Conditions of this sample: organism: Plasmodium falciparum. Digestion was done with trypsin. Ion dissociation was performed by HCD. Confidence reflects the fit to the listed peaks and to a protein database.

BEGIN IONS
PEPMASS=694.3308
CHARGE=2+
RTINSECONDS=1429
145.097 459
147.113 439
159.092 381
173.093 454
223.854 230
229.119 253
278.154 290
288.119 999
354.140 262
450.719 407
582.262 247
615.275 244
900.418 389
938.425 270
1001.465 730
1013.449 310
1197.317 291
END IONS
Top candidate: TADVTHDLQEMK
Conf.: 99%
Modified residues: none
Elemental formula: C57H94N16O22S
Calculated mass: 1386.6449 Da
Mass error: +1.5 ppm
Cleavages seen: 6 of 11
Precursor neutral mass: 1386.647 Da
Cleavage: one end was not made by the enzyme
Order taken from the database: T1-A2, H6-E10
Assigned peaks: 147.113 [y1+ +K], 278.154 [y2+ +M], 900.418 [y7+], 450.719 [y7++], 1001.465 [y8+ +T], 173.093 [b2+ +TA], 288.119 [b3+ +D], 145.097 [a2+], 229.119 [internal DL], 354.140 [internal THD]